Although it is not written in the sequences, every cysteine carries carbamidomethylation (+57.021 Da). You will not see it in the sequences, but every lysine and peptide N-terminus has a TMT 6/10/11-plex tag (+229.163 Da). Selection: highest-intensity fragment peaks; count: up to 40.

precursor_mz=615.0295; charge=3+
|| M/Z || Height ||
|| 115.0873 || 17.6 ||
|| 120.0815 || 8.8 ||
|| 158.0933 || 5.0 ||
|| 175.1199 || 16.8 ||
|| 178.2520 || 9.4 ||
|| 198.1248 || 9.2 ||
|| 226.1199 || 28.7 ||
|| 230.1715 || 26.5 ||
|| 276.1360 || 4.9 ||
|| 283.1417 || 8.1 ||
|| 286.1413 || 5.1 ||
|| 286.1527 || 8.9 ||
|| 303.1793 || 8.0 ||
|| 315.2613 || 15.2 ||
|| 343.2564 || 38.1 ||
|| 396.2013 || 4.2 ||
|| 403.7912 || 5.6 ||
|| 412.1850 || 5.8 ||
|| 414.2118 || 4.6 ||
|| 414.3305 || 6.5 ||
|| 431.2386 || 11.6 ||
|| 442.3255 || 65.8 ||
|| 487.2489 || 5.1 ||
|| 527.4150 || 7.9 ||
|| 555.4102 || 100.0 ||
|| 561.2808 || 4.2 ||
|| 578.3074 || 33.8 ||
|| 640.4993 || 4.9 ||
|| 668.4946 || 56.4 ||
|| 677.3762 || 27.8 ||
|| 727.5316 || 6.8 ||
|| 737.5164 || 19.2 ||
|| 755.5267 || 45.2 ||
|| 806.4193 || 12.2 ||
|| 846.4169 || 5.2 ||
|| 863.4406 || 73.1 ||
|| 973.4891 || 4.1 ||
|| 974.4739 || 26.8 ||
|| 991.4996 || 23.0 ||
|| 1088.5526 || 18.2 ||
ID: IVLLSPQGEVFQQR
Confidence in the match: 99%
Lower-ranked matches: nothing close
Precursor error: +5.4 ppm; Share of listed intensity explained: 95%; Bond coverage: 13 of 13; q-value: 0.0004; Source protein: tRNA (guanine-N(1)-)-methyltransferase (trmD, Q24UA9); Position in protein: 82-95; Measured neutral mass: 1842.067 Da; Residues the ladder does not order: none
Labelled peaks: 555.4102: b3 | 863.4406: y7 | 442.3255: b2 | 668.4946: b4 | 755.5267: b5 | 343.2564: b1 | 578.3074: y4 | 226.1199: PQ internal | 677.3762: y5 | 974.4739: y8-17 | 230.1715: intact tag | 991.4996: y8 | 737.5164: b5-18 | 1088.5526: y9 | 175.1199: y1 | 315.2613: a1 | 806.4193: y6 | 431.2386: y3 | 198.1248: PQ-28 internal | 286.1527: y2-17 | 120.0815: immonium F | 283.1417: PQG internal | 303.1793: y2 | 527.4150: a3 | 727.5316: a5 | 414.3305: a2 | 412.1850: PQGE internal | 846.4169: y7-17 | 286.1413: GEV internal | 487.2489: y8-18(2+) | 158.0933: y1-17 | 276.1360: FQ internal | 640.4993: a4 | 414.2118: y3-17 | 561.2808: y4-17 | 973.4891: y8-18

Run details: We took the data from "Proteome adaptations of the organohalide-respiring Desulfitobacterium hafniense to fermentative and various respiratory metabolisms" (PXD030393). Biological source: Desulfitobacterium hafniense DCB-2. Experimental condition: strain: DCB-2; material: cells; extract: OFF-Gel peptide fraction; fraction: 07. enzyme=trypsin. Instrument = Orbitrap Fusion Lumos; fragmentation = HCD.